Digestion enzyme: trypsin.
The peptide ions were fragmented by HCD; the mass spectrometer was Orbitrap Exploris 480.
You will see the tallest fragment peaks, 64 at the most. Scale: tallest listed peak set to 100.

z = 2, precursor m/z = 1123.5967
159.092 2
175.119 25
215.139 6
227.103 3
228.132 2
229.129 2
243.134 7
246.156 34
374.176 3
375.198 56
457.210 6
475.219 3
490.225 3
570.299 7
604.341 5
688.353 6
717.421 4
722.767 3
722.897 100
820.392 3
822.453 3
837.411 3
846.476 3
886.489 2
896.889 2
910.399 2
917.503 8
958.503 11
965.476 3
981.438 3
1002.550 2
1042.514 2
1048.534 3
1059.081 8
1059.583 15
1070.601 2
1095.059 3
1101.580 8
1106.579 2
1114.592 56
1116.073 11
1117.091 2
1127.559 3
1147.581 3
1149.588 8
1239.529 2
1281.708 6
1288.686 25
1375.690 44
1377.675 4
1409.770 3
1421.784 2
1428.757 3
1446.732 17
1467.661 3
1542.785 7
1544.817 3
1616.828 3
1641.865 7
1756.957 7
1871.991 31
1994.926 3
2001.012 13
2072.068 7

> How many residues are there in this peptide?
Number of residues: 19.

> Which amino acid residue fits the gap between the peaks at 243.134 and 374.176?
Peak-to-peak difference 131.042; matches methionine (M), residue mass 131.040.

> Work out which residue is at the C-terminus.
Arginine (R).

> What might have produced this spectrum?
EIMTLVDRPLIQYAIDEAR [confident, 99%]

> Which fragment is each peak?
175.119 = y1; 246.156 = y2; 375.198 = y3; 490.225 = y4; 837.411 = y7; 965.476 = y8; 1288.686 = y11; 722.897 = y12++; 886.489 = y15++; 1059.081 = y18++; 243.134 = b2; 374.176 = b3; 475.219 = b4; 958.503 = b8; 1281.708 = b11; 1409.770 = b12; 822.453 = b14++; 1756.957 = b15; 1871.991 = b16; 2001.012 = b17; 2072.068 = b18; 229.129 = y2-NH3; 820.392 = y7-NH3; 1542.785 = y13-NH3; 1641.865 = y14-NH3; 457.210 = b4-H2O; 570.299 = b5-H2O; 215.139 = a2; 1114.592 = precursor-H2O++; 1059.583 = y18++ 13C

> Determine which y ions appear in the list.
y1, y2, y3, y4, y7, y8, y11, y12, y15 and y18.

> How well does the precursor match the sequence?
Calculation gives m/z 1123.5961, hence an error of +0.5 ppm.